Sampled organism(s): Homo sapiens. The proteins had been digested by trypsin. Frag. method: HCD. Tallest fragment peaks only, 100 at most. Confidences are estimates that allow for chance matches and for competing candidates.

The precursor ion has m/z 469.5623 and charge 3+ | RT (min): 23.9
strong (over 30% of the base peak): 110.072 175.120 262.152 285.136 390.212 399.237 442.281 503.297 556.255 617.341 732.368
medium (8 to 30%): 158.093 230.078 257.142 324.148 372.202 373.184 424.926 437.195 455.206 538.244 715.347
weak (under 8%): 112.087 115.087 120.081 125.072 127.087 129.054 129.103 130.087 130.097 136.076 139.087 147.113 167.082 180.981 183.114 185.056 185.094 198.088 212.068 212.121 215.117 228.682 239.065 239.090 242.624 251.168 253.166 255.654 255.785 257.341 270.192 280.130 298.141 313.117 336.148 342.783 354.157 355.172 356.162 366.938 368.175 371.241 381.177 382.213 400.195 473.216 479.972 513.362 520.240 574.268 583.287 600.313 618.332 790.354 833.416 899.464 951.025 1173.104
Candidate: HFSTTTN[Deamidated]NIQSR (confidence 0.98)
Mods: deamidation on N7 | Elemental formula: C58H91N19O22 | Share of listed intensity explained: 64% | From protein: Transcription initiation factor TFIID subunit 6 (TAF6, P49848) | Species: Homo sapiens | Precursor neutral mass: 1405.665 Da | Stretches of unproven order: H1-F2, S3-T4
Annotated peaks: y1 (175.120), y2 (262.152), y3 (390.212), y4 (503.297), y5 (617.341), y6 (732.368), y7 (833.416), b2 (285.136), b4 (473.216), b5 (574.268), y1-NH3 (158.093), y3-H2O (372.202), y3-NH3 (373.184), y5-NH3 (600.313), y6-NH3 (715.347), b3-H2O (354.157), b4-H2O (455.206), b5-H2O (556.255), a2 (257.142), internal N[Deamidated]N (230.078), imm. H (110.072), imm. R-NH3 (112.087), imm. F (120.081)